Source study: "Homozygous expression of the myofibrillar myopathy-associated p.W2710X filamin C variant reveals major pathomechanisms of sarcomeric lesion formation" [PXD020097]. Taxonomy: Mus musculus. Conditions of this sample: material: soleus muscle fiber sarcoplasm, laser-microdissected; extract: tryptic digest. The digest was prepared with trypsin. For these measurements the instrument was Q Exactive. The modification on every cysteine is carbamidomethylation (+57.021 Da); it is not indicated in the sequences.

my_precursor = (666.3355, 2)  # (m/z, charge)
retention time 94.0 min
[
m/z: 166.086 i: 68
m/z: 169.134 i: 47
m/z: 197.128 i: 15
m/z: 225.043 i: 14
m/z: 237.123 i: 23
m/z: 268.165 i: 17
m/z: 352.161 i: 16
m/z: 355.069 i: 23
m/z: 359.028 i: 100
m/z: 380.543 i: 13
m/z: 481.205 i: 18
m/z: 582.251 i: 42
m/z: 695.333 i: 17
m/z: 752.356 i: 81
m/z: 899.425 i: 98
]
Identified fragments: y1 +F = 166.086, y2 +A = 237.123, b3 +DVH = 352.161, b4 +E = 481.205, b5 +T = 582.251, b6 +L = 695.333, b7 +G = 752.356, b8 +F = 899.425, PV-CO internal = 169.134, PV internal = 197.128, PVA internal = 268.165
Top hit: DVHETLGFPVAF (0.99)
Modified residues: none; Chemical formula: C63H90N14O18; Theoretical neutral mass: 1330.6558 Da; Cleavages seen: 8 of 11; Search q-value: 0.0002; Precursor neutral mass: 1330.656 Da; Order not shown by the fragments: D1-H3, P9-V10